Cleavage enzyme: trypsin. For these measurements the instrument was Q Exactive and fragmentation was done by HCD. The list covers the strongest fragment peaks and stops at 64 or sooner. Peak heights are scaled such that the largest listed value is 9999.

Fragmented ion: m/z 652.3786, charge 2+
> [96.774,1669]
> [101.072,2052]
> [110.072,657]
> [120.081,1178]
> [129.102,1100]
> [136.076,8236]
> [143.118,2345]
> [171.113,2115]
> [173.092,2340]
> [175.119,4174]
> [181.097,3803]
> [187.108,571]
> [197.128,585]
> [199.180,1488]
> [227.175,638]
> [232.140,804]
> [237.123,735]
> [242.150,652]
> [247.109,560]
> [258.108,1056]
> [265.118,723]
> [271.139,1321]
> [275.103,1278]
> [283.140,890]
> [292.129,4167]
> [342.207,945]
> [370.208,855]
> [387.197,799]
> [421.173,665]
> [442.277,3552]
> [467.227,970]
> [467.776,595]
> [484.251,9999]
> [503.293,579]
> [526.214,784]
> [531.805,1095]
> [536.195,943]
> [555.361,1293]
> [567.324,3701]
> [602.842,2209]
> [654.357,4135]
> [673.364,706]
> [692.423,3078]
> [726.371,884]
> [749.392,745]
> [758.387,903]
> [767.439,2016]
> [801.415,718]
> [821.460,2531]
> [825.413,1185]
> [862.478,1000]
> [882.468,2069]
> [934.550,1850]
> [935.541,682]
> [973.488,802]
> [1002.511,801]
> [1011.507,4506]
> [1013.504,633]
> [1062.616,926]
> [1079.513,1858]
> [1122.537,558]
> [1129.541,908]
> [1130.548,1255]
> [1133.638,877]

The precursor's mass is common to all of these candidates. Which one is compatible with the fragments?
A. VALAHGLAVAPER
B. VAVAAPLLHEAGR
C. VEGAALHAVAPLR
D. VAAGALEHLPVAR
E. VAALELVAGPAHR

Candidate D, VAAGALEHLPVAR. How many b and y ions does each candidate match? 5 for A, 6 for B, 4 for C, 17 for D and 8 for E.

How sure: 99%
Assigned peaks: 110.072 [imm H], 143.118 [a2], 171.113 [b2], 175.119 [y1], 242.150 [b3], 271.139 [int(AAGA)], 370.208 [b5], 442.277 [y4], 467.776 [y8^2+], 503.293 [y9^2+], 531.805 [y10^2+], 555.361 [y5], 567.324 [y11^2+], 602.842 [y12^2+], 692.423 [y6], 749.392 [b8], 821.460 [y7], 862.478 [b9], 934.550 [y8], 1133.638 [y11]